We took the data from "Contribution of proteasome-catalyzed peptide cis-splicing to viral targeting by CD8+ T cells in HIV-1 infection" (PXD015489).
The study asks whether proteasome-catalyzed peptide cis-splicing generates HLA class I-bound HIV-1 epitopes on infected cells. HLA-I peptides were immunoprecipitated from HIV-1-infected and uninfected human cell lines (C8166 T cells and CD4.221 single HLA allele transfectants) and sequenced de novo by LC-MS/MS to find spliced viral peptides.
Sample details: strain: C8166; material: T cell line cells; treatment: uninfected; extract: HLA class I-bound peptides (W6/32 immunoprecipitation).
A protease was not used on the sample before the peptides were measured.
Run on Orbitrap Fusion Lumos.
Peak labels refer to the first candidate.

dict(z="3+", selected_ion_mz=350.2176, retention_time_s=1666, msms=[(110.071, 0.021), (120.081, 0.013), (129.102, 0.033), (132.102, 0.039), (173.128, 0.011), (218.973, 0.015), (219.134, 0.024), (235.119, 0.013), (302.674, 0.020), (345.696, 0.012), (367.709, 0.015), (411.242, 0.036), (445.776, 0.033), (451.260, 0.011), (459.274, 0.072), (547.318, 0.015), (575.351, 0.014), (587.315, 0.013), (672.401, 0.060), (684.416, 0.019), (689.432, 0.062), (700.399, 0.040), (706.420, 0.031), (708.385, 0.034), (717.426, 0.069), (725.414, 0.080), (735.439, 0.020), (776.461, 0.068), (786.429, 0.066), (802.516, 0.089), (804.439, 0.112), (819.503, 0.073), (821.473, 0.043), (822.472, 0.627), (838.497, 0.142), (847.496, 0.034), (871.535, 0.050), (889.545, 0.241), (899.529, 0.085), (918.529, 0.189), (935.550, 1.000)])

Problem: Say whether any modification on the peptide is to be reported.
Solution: Negative.

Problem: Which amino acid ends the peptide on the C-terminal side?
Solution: Leucine or isoleucine [L/I].

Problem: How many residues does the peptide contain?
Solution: Number of residues: 9.

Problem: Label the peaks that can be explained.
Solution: 132.102: y1 +I, 219.134: y2 +S, 838.497: y7, 935.550: y8 +P, 717.426: b6, 459.274: b8^2 +IS, 684.416: y6-NH3, 821.473: y7-NH3, 411.242: y7-NH3^2, 918.529: y8-NH3, 700.399: b6-NH3, 899.529: b8-H2O, 689.432: a6, 235.119: int(PH), 547.318: int(PHRR), 110.071: imm. H

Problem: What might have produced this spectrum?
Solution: LPHRRGISI - strong

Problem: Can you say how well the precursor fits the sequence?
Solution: From the calculated m/z, 350.2173, an error of +0.8 ppm follows.

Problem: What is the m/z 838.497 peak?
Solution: Identity of m/z 838.497: y7 - the last 7 residues (HRRGISI), charge 1+.

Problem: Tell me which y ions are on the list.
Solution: y1, y2, y7 and y8.